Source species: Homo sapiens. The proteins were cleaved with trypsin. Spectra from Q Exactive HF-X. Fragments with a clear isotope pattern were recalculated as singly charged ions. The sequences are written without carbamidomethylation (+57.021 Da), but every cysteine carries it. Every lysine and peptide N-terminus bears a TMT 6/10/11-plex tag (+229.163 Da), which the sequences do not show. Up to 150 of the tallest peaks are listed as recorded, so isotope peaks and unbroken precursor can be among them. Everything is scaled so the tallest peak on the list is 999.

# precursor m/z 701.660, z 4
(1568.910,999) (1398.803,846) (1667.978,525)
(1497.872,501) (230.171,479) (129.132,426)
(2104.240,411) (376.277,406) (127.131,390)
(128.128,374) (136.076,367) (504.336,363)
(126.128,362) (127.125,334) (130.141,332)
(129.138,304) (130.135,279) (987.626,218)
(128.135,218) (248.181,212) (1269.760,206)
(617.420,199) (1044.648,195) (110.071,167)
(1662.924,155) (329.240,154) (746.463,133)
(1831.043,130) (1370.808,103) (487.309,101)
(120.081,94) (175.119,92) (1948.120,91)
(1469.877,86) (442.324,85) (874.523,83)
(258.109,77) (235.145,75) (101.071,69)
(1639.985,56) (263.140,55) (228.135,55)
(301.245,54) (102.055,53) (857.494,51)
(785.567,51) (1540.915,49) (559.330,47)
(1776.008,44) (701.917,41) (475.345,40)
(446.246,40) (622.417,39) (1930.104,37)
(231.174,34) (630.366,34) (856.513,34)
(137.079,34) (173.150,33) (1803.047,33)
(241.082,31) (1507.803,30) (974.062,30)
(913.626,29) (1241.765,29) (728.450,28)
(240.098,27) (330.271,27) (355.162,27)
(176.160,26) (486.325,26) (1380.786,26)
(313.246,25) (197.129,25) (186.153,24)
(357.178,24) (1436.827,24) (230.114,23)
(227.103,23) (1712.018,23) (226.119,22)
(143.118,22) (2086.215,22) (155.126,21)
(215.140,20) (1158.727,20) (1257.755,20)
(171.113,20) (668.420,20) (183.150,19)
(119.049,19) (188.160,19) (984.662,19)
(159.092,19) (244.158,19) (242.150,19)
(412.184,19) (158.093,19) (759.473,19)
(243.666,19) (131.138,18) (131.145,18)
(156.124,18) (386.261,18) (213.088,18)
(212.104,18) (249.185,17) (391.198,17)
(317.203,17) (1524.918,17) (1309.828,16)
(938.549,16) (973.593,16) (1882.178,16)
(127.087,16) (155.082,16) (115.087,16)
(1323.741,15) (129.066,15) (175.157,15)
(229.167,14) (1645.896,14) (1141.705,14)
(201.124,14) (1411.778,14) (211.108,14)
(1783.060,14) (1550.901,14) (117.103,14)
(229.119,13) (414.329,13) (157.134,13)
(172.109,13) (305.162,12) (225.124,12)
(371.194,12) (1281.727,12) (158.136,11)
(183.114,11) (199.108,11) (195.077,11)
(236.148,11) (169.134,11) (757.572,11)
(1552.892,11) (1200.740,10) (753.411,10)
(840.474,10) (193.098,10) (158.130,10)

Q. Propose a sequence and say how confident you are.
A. SELAKGPQEVAVYVQELQK (prob. 0.99)

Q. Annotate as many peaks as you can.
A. 101.071 immonium Q, 102.055 immonium E, 126.128 reporter, 127.087 int. GP-28, 127.125 reporter, 127.131 reporter, 128.128 reporter, 128.135 reporter, 129.132 reporter, 129.138 reporter, 130.135 reporter, 130.141 reporter, 131.138 reporter, 131.145 reporter, 136.076 immonium Y, 137.079 immonium Y isotope, 143.118 int. VA-28, 155.082 int. GP, 171.113 int. VA, 201.124 int. EV-28, 211.108 int. EV-18, 226.119 int. PQ, 228.135 int. VQ, 229.119 int. EV, 230.114 int. QE-28, 230.171 tag ion, 231.174 tag ion isotope, 235.145 int. VY-28, 236.148 int. VY-28 isotope, 240.098 int. QE-18, 242.150 int. LQ, 244.158 y2-17^2, 258.109 int. QE, 263.140 int. VY, 317.203 b1, 355.162 int. PQE, 357.178 int. QEV, 371.194 int. QEL, 376.277 y1, 391.198 int. YVQ, 412.184 int. GPQE, 446.246 b2, 486.325 y2-18, 487.309 y2-17, 504.336 y2, 559.330 b3, 617.420 y3, 630.366 b4, 728.450 y4-18, 746.463 y4, 856.513 y5-18, 857.494 y5-17, 874.523 y5, 973.593 y6, 987.626 b5, 1044.648 b6, 1141.705 b7, 1241.765 a8, 1269.760 b8, 1370.808 a9, 1380.786 b9-18, 1398.803 b9, 1469.877 a10, 1497.872 b10, 1540.915 a11, 1550.901 b11-18, 1568.910 b11, 1639.985 a12, 1645.896 y12-17, 1662.924 y12, 1667.978 b12, 1803.047 a13, 1831.043 b13, 1930.104 b14